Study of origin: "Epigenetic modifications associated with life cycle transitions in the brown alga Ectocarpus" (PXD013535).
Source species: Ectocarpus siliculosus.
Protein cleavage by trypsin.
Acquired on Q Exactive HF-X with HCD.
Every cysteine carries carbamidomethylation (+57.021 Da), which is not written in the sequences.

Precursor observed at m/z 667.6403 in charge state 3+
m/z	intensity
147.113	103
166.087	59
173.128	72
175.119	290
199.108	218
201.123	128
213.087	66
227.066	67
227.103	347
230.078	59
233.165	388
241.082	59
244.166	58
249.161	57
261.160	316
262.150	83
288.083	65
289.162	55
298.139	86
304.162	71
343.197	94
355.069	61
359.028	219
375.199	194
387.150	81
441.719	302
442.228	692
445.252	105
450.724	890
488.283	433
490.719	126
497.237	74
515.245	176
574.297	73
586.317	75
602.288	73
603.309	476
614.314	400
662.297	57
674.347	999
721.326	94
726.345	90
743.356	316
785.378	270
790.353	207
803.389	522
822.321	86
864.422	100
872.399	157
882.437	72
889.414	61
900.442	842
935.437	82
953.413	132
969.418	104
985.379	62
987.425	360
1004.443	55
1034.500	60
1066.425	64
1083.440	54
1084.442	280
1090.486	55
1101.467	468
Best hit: KVDGDVEEDNPEADLAER [0.99]
Chemical formula: C81H129N23O36 | Calculated mass: 1999.8971 Da | Explained intensity: 68% | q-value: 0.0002 | Species: Ectocarpus siliculosus | Precursor neutral mass: 1999.899 Da
Peak annotations:
147.113	103	?
166.087	59	?
173.128	72	?
175.119	290	y1
199.108	218	PE-CO internal
201.123	128	?
213.087	66	?
227.066	67	?
227.103	347	PE internal
230.078	59	DN internal
233.165	388	?
241.082	59	?
244.166	58	?
249.161	57	?
261.160	316	?
262.150	83	?
288.083	65	DGD internal
289.162	55	?
298.139	86	PEA internal
304.162	71	y2
343.197	94	b3
355.069	61	?
359.028	219	?
375.199	194	y3
387.150	81	VDGD internal
441.719	302	y8-H2O 2+
442.228	692	?
445.252	105	?
450.724	890	y8 2+
488.283	433	y4
490.719	126	?
497.237	74	b5-H2O
515.245	176	b5
574.297	73	?
586.317	75	a6
602.288	73	?
603.309	476	y5
614.314	400	b6
662.297	57	?
674.347	999	y6
721.326	94	?
726.345	90	?
743.356	316	b7
785.378	270	y7-H2O
790.353	207	?
803.389	522	y7
822.321	86	?
864.422	100	?
872.399	157	b8
882.437	72	y8-H2O
889.414	61	?
900.442	842	y8
935.437	82	?
953.413	132	?
969.418	104	b9-H2O
985.379	62	?
987.425	360	b9
1004.443	55	?
1034.500	60	?
1066.425	64	?
1083.440	54	?
1084.442	280	b10-NH3
1090.486	55	?
1101.467	468	b10